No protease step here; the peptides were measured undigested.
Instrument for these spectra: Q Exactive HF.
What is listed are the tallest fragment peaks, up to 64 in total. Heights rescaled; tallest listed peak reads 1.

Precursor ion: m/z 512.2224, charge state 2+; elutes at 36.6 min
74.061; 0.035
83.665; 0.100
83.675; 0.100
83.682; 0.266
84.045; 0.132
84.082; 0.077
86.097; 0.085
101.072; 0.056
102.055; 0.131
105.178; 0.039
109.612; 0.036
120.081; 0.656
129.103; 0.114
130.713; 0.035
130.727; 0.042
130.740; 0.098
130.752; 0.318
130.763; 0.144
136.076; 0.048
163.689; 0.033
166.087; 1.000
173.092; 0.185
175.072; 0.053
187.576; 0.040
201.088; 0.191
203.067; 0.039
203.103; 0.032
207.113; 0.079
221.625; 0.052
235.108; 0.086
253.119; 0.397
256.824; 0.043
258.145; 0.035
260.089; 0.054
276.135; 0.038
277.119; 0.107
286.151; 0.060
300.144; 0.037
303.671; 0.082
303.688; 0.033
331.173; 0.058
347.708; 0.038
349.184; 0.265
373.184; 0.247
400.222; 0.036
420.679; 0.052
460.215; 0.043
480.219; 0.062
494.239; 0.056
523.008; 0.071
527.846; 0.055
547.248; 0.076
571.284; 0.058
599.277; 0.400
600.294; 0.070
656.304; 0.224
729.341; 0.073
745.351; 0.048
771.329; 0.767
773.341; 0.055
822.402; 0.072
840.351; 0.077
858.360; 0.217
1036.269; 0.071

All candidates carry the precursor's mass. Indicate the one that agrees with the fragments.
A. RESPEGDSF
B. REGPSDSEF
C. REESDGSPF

Choice A (RESPEGDSF). The b and y ion matches total 9 for A, 3 for B and 3 for C.

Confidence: almost certain, 99%
Explained peaks: 84.05 = imm. E-H2O | 102.06 = imm. E | 120.08 = imm. F | 166.09 = y1 | 175.07 = internal-DS-CO | 203.07 = internal-DS | 235.11 = y2-H2O | 253.12 = y2 | 260.09 = internal-GDS | 286.15 = b2 | 300.14 = b5^2 | 373.18 = b3 | 420.68 = b8-H2O^2 | 571.28 = a5 | 599.28 = b5 | 656.30 = b6 | 771.33 = b7 | 840.35 = b8-H2O | 858.36 = b8